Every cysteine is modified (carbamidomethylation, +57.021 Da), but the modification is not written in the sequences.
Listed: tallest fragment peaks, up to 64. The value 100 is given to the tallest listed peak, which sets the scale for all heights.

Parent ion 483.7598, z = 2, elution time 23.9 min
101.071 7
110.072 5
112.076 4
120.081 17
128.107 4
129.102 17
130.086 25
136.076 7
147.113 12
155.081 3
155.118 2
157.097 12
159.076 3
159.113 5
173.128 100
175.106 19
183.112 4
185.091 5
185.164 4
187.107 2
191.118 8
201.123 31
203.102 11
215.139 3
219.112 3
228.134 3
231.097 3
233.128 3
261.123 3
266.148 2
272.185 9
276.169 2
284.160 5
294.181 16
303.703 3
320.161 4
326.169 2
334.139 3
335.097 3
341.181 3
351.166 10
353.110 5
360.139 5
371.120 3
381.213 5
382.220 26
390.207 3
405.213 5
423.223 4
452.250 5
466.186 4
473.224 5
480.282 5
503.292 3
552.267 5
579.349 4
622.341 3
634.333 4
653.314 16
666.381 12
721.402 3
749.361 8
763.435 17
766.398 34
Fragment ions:
* 147.113 = y1 +K
* 294.181 = y2 +F
* 423.223 = y3 +E
* 552.267 = y4 +E
* 653.314 = y5 +T
* 766.398 = y6 +I
* 201.123 = b2 +TV
* 129.102 = y1-18
* 130.086 = y1-17
* 276.169 = y2-18
* 405.213 = y3-18
* 183.112 = b2-18
* 173.128 = a2
* 203.102 = int. TE-28
* 215.139 = int. IT
* 231.097 = int. TE
* 360.139 = int. TEE
* 473.224 = int. ITEE
* 120.081 = imm. F
Peptide: TVITEEFK
Reliability: confident, 99%
Calculated monoisotopic mass: 965.5070 Da | Share of listed intensity explained: 55% | Cleavages seen: 6 of 7 | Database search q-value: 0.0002 | Measured neutral mass: 965.505 Da | Order taken from the database: T1-V2

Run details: The sample originates from Homo sapiens. Recorded for this sample: strain: HEK293T; material: cell lysate; extract: anti-FLAG immunoprecipitate, 3×FLAG peptide eluate; time: 48 h after transfection. Enzyme used for proteolysis: trypsin. The instrument in this experiment was Q Exactive HF; ions were fragmented by HCD.